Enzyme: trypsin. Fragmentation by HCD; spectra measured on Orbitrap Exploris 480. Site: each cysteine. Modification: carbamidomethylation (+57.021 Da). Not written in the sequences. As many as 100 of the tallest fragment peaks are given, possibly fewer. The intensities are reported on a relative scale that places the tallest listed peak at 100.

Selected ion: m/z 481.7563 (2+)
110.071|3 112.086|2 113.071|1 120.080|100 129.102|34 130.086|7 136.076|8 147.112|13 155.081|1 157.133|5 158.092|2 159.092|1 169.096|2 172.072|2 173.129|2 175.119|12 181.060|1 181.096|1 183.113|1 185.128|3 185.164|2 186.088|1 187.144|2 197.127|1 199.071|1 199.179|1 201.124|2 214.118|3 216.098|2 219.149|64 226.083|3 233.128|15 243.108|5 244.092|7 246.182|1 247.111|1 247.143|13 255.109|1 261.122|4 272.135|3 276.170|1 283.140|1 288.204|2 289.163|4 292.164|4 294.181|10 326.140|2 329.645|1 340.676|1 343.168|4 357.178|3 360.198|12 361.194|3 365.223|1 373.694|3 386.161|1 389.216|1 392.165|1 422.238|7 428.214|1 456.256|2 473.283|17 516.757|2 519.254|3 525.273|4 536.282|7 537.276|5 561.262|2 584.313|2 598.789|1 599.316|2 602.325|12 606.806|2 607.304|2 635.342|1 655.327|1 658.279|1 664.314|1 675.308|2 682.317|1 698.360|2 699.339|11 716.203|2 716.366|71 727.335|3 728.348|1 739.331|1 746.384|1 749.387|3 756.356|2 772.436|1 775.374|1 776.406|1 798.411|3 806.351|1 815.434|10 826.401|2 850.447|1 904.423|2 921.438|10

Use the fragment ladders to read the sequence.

Precursor m/z 481.7563, charge 2+, neutral mass 961.498 Da.

y-ion ladder, read starting at the C-terminus, from H2O plus a proton (19.018):
y1 175.119: +156.101 = R
y2 289.163: +114.044 = N
y3 360.198: +71.035 = A
y4 473.283: +113.085 = L/I
y5 602.325: +129.042 = E
y6 716.366: +114.041 = N
y7 815.434: +99.068 = V
Delta (MH+ - last y): 147.07 = F

The matched peptide reads FVNELANR and has a calculated mass of 961.498 Da. The masses do not tell L from I, so that choice is not read from the ladders.

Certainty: near certain, 99%
Ions assigned: 112.086 [imm(R-NH3)], 120.080 [imm(F)], 157.133 [int LA-CO], 158.092 [y_1-NH3+], 175.119 [y_1+], 185.128 [int LA], 186.088 [int AN], 214.118 [int VN], 216.098 [int NE-CO], 219.149 [a_2+], 226.083 [int NE-H2O], 244.092 [int NE], 247.143 [b_2+], 272.135 [y_2-NH3+], 289.163 [y_2+], 343.168 [y_3-NH3+], 357.178 [int NEL], 360.198 [y_3+], 428.214 [int NELA], 456.256 [y_4-NH3+], 473.283 [y_4+], 584.313 [y_5-H2O+], 602.325 [y_5+], 698.360 [y_6-H2O+], 699.339 [y_6-NH3+], 716.366 [y_6+], 798.411 [y_7-NH3+], 815.434 [y_7+]